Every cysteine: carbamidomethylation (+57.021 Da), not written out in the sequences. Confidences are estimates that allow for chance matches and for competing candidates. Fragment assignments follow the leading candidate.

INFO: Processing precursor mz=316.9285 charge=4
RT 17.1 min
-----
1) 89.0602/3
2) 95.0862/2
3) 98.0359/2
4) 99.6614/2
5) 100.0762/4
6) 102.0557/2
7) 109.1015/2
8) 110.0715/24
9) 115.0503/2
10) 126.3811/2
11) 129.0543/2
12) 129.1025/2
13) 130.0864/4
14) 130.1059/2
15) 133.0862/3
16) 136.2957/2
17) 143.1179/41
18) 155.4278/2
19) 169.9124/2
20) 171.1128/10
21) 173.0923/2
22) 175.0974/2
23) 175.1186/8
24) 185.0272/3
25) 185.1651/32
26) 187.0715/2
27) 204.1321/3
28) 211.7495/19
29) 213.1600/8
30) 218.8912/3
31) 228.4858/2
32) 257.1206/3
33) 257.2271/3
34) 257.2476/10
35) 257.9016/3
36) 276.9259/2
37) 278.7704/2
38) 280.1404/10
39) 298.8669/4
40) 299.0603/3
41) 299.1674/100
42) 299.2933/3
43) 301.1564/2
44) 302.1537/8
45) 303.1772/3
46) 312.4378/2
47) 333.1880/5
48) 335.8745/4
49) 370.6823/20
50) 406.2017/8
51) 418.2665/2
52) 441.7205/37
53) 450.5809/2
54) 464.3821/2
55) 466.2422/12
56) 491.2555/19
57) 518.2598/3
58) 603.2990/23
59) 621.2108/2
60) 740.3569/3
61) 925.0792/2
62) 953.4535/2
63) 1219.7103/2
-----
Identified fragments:
175.1186: y1
303.1772: y2
466.2422: y3
603.2990: y4
302.1537: y4++
740.3569: y5
370.6823: y5++
406.2017: y6++
441.7205: y7++
491.2555: y8++
299.1674: y10++++
171.1128: b2
143.1179: a2
185.1651: internal VL-CO
213.1600: internal VL
280.1404: internal AAH
110.0715: H immonium
Ranked matches:
- AVLVAAHHYQR (secure, 99%)
Mods: none | Elemental formula: C57H89N19O14 | Theoretical neutral mass: 1263.6836 Da | Mass error: +1.0 ppm | Bond coverage: 10 of 10 | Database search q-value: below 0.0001 | Observed mass: 1263.685 Da | Stretches of unproven order: none

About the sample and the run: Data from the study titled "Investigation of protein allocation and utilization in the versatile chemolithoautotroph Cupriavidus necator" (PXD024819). The sample comes from Cupriavidus necator H16. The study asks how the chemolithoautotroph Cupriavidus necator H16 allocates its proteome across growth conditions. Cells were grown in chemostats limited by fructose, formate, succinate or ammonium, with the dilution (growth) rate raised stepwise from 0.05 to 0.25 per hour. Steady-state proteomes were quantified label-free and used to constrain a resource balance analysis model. Sample conditions: strain: H16 (DSM 428); genome: GCA_000009285.2; material: whole cells; setting: chemostat steady state; medium: minimal medium, ammonium limitation (fructose carbon source); dilution rate: 0.20 per hour. Protease used: trypsin. These are HCD spectra acquired on Q Exactive HF.